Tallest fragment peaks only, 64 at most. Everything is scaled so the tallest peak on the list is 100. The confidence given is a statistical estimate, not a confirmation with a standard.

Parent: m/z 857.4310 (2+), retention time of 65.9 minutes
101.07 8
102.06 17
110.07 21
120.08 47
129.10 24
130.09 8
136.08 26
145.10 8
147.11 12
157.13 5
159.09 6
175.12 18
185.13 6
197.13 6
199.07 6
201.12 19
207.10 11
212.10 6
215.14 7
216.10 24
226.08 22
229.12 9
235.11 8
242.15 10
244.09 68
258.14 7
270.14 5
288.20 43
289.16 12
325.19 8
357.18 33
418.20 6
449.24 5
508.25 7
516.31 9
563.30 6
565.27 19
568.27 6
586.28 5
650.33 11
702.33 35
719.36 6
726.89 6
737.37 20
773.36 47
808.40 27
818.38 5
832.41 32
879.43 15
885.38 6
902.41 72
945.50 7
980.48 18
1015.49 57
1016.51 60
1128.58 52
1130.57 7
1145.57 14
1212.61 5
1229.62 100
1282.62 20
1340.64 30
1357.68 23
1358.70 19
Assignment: NELQTLIEAHFENR, probability 99%
Formula: C74H116N22O25
Monoisotopic mass: 1712.8482 Da
Error: -0.4 ppm
Share of listed intensity explained: 60%
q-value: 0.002
Taxon: Mus musculus
Measured neutral mass: 1712.847 Da
Order taken from the database: N1-E2
Peak annotations:
101.07 8 imm Q
102.06 17 imm E
110.07 21 imm H
120.08 47 imm F
129.10 24 n/a
130.09 8 n/a
136.08 26 n/a
145.10 8 n/a
147.11 12 n/a
157.13 5 n/a
159.09 6 n/a
175.12 18 y1
185.13 6 n/a
197.13 6 internal TL-H2O
199.07 6 n/a
201.12 19 n/a
207.10 11 n/a
212.10 6 n/a
215.14 7 internal TL
216.10 24 a2
226.08 22 b2-H2O
229.12 9 n/a
235.11 8 n/a
242.15 10 internal LQ
244.09 68 b2
258.14 7 n/a
270.14 5 n/a
288.20 43 n/a
289.16 12 y2
325.19 8 n/a
357.18 33 b3
418.20 6 y3
449.24 5 n/a
508.25 7 y8++
516.31 9 n/a
563.30 6 n/a
565.27 19 y4
568.27 6 b5-H2O
586.28 5 b5
650.33 11 n/a
702.33 35 y5
719.36 6 n/a
726.89 6 n/a
737.37 20 n/a
773.36 47 y6
808.40 27 n/a
818.38 5 n/a
832.41 32 n/a
879.43 15 n/a
885.38 6 y7-NH3
902.41 72 y7
945.50 7 n/a
980.48 18 n/a
1015.49 57 y8
1016.51 60 n/a
1128.58 52 y9
1130.57 7 n/a
1145.57 14 n/a
1212.61 5 n/a
1229.62 100 y10
1282.62 20 n/a
1340.64 30 y11-NH3
1357.68 23 y11
1358.70 19 n/a

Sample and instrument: Organism of origin: Mus musculus. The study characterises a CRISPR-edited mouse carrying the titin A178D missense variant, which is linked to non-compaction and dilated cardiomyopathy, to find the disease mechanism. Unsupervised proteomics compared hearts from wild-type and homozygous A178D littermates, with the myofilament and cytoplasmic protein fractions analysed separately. The sample: material: heart. Peptides were produced with trypsin as the protease. Acquisition instrument: Q Exactive.